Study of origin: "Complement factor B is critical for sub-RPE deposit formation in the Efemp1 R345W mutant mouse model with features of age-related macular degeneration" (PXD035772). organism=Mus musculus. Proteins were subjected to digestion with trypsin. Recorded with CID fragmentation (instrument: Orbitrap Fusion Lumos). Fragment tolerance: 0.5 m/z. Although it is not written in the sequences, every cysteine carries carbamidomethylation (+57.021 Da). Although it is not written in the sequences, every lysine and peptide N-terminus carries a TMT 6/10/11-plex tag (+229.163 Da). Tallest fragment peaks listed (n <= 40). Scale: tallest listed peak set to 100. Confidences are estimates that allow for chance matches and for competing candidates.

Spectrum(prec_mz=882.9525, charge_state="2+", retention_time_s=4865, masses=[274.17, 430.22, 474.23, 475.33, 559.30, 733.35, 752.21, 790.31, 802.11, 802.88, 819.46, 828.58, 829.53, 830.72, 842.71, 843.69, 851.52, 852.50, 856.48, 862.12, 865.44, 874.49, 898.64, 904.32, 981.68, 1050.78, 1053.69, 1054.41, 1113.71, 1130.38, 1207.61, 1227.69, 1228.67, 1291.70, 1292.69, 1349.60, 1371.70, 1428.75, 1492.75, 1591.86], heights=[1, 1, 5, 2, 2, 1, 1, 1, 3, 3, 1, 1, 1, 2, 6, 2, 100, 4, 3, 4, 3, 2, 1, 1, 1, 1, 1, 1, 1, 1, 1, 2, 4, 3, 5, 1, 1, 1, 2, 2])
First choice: TVETM[Oxidation]QGALDAEVR
Est. probability: 90%
PTMs: oxidation on M5 | Chemical formula: C70[13C]4H126N19[15N]O27S | Precursor error: -1.2 ppm | Share of listed intensity explained: 7% | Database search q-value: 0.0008
Annotation: 274.17 y2, 474.23 y4, 475.33 y4+i, 559.30 b3, 1291.70 b10